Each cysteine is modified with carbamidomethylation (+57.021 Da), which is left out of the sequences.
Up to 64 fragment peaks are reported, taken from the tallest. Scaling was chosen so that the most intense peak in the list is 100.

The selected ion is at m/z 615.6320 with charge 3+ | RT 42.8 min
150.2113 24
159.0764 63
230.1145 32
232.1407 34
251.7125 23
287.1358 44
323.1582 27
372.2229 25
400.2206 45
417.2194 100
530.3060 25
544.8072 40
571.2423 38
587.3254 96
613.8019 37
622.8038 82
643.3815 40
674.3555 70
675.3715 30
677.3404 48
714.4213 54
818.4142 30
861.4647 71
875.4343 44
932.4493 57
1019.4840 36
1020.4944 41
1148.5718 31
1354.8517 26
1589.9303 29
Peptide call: SAAGIGGSPGASGGGSSGINAGR - 99%
Mods: none; Molecular formula: C72H121N27O30; Calculated monoisotopic mass: 1843.8773 Da; Matched intensity: 64%; Cleavages seen: 14 of 22; Taxon: Ramazzottius varieornatus; Precursor neutral mass: 1843.874 Da
Peak assignments: 159.0764 = b_2 | 230.1145 = b_3 | 232.1407 = y_2 | 287.1358 = b_4 | 372.2229 = a_5 | 400.2206 = b_5 | 417.2194 = y_4 | 530.3060 = y_5 | 587.3254 = y_6 | 613.8019 = y_15-H2O(2+) | 622.8038 = y_15(2+) | 674.3555 = y_7 | 818.4142 = y_9 | 875.4343 = y_10 | 932.4493 = y_11 | 1019.4840 = y_12 | 1020.4944 = y_12 13C

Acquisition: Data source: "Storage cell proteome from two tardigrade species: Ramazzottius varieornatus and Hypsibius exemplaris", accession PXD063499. Species listed for the study: Ramazzottius varieornatus and Hypsibius exemplaris. Storage cells from 100 starved adults per replicate isolated in HBSS, filtered (35 µm), processed with iST kit (lysis, trypsin digestion); nanoLC C18 120 min gradient, Orbitrap Exploris 480 with FAIMS (CV -45/-60), DDA HCD. Digest: trypsin. MS2 spectra: HCD, acquired on Orbitrap Exploris 480.